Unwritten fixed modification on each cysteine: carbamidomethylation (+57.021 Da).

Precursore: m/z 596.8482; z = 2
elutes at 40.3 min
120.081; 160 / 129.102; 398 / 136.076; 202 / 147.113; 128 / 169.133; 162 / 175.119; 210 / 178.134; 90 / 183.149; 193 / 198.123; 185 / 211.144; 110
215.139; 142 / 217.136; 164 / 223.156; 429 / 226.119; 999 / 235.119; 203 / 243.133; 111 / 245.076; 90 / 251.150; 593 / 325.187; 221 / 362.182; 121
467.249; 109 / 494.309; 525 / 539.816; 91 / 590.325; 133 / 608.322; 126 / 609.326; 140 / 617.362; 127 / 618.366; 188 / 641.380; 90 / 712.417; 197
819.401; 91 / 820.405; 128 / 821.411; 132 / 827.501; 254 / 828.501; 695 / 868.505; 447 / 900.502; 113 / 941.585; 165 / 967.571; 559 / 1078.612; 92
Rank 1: PQVGVAFPHIK (confidence 99%)
Mods: none
Theoretical neutral mass: 1191.6764 Da
Backbone bonds with an ion: 7 of 10
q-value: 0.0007
Protein: X-ray repair cross-complementing protein 5 (XRCC5, P13010)
Precursor neutral mass: 1191.682 Da
Order taken from the database: P1-Q2, G4-V5, P8-H9
Peak labels: 147.113 (y1); 494.309 (y4); 641.380 (y5); 712.417 (y6); 868.505 (y8); 967.571 (y9); 226.119 (b2); 325.187 (b3); 467.249 (b9^2+); 129.102 (y1-H2O); 1078.612 (y10-NH3); 198.123 (a2); 223.156 (int(HI-CO)); 235.119 (int(PH)); 251.150 (int(HI)); 120.081 (imm(F))

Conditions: This sample is of Homo sapiens origin. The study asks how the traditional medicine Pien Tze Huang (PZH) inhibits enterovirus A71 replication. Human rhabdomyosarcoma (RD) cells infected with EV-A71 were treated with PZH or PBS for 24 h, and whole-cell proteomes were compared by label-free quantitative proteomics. Sample details: strain: RD cell line; EV-A71 strain H; material: cells; medium: DMEM with 2% FBS; treatment: EV-A71 infection + vehicle (PBS); dose: MOI 0.01; time: 24 h. The proteins were cleaved with trypsin. The spectra come from Q Exactive HF, and fragmentation was by HCD.